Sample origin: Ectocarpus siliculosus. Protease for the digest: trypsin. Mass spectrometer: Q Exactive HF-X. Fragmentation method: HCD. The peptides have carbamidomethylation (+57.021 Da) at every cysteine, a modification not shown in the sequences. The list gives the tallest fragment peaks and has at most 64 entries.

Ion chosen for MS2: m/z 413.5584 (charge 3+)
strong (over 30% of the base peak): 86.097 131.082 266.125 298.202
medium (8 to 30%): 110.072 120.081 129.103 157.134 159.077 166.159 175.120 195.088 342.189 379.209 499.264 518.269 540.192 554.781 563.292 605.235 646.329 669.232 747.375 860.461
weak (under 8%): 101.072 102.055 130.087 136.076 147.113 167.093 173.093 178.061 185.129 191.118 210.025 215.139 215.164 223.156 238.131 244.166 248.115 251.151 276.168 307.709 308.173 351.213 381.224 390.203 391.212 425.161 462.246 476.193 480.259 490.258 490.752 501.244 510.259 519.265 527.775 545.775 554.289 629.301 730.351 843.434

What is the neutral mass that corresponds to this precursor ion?
The m/z less the proton mass (1.00728), all multiplied by 3, is 1237.653 Da.

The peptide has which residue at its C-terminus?
Arginine [R].

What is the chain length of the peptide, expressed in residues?
It contains 11 residues.

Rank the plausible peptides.
1) IAGHLTQQNTR, probability 99%

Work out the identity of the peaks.
- Imm-L/I, 86.097
- Imm-Q, 101.072
- Imm-H, 110.072
- a2, 157.134
- int. GH-CO, 167.093
- y1, 175.120
- b2, 185.129
- int. GH, 195.088
- int. LT, 215.139
- int. HL-CO, 223.156
- int. HL, 251.151
- int. AGH, 266.125
- y2, 276.168
- int. GHL, 308.173
- a4, 351.213
- b4, 379.209
- int. HLTQ, 480.259
- y8-H2O++, 490.258
- y8-NH3++, 490.752
- y8++, 499.264
- y4-NH3, 501.244
- y4, 518.269
- y9-NH3++, 519.265
- y9++, 527.775
- y10-H2O++, 554.289
- y10-NH3++, 554.781
- y10++, 563.292
- y5-NH3, 629.301
- y5, 646.329
- y6-NH3, 730.351
- y6, 747.375
- y7-NH3, 843.434
- y7, 860.461

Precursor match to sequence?
theoretical_mz=413.5582; error=+0.5 ppm.